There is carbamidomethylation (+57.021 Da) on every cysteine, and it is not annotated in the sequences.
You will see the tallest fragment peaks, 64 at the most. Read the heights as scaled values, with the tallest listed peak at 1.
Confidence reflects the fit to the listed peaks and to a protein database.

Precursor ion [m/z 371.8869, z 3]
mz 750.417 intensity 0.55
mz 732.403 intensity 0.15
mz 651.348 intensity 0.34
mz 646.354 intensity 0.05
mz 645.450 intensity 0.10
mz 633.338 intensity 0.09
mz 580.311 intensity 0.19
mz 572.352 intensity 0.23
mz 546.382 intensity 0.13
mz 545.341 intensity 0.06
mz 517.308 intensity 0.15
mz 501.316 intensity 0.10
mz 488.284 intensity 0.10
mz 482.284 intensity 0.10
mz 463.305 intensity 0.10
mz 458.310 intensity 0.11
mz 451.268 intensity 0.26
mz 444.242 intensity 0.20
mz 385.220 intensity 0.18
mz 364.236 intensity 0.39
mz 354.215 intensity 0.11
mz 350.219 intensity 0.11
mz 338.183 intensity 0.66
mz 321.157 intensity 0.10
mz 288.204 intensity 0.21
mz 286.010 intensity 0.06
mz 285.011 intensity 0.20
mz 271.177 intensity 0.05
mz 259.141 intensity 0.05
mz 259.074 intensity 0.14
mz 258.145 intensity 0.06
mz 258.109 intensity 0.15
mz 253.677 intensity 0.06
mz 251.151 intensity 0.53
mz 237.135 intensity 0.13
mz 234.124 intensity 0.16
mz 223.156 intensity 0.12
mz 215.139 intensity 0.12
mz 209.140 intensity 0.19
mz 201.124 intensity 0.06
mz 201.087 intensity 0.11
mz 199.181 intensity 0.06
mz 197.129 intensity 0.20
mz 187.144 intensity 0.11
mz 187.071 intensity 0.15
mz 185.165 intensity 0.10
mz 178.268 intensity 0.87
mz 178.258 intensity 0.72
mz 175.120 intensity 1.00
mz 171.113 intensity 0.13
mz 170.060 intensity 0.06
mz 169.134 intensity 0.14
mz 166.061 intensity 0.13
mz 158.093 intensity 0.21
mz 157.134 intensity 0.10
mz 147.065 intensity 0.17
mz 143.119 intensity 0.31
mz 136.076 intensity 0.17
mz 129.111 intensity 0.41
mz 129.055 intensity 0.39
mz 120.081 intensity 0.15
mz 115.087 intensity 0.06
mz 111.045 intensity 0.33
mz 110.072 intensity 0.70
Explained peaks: 175.12 (y1), 338.18 (y2), 451.27 (y3), 580.31 (y4), 651.35 (y5), 750.42 (y6), 444.24 (y7 2+), 364.24 (b3), 463.31 (b4), 158.09 (y1-NH3), 321.16 (y2-NH3), 633.34 (y5-H2O), 732.40 (y6-H2O), 199.18 (a2), 350.22 (internal LHV), 110.07 (immonium H), 136.08 (immonium Y)
Leading candidate: LLHVAEIYR
Chance of being right: 99%
Calculated monoisotopic mass: 1112.6342 Da
Error: +4.2 ppm
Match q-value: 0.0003
Protein match: DNA helicase protein (RHE_PF00102, Q2JZJ1)
Position in protein: 65-73
Protein's organism: Rhizobium etli
Stretches of unproven order: none

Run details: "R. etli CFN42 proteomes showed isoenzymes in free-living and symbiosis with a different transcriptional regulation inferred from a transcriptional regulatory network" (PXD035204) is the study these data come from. The material is from Rhizobium etli CFN 42. Experimental condition: strain: CFN42; material: bacteroids from root nodules; setting: symbiosis with Phaseolus vulgaris; time: 18 days post-inoculation. Protease used: trypsin. Instrument = LTQ; fragmentation = HCD.